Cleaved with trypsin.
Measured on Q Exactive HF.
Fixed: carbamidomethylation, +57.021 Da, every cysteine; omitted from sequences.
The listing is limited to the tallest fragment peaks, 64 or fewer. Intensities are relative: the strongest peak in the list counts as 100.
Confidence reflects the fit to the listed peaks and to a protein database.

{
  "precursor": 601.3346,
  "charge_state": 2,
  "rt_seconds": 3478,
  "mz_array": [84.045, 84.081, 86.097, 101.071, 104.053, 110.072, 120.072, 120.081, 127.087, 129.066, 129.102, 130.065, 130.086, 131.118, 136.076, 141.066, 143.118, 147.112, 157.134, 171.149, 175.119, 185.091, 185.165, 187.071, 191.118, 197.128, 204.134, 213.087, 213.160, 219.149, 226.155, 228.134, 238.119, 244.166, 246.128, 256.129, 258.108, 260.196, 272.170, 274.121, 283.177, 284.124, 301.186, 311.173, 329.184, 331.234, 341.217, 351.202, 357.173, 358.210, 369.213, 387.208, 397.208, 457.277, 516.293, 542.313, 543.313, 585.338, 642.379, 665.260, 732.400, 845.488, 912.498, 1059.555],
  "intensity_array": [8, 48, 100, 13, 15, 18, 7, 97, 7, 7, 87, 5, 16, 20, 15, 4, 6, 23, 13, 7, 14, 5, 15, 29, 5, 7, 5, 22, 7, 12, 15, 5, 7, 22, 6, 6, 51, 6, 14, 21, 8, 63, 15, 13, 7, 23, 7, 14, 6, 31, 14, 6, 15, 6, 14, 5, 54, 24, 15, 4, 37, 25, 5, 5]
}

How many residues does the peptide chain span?
A total of 13 residues.

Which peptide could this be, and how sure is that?
ADAVIFGAVGGPK (firm)

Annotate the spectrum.
84.081 -> immonium K-NH3, 86.097 -> immonium L/I, 101.071 -> int(GA-CO), 120.081 -> immonium F, 129.066 -> int(GA), 129.102 -> y1-H2O, 130.086 -> y1-NH3, 147.112 -> y1, 185.165 -> int(VI-CO), 187.071 -> b2, 213.160 -> int(VI), 226.155 -> y2-H2O, 228.134 -> int(GAV), 244.166 -> y2, 258.108 -> b3, 283.177 -> y3-H2O, 301.186 -> y3, 311.173 -> int(VGGP), 329.184 -> a4, 357.173 -> b4, 358.210 -> y4, 457.277 -> y5, 585.338 -> y7, 732.400 -> y8, 845.488 -> y9

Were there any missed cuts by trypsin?
Zero missed sites.

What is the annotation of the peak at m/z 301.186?
m/z 301.186 is due to y3, that is, the last 3 residues (GPK), charge 1+.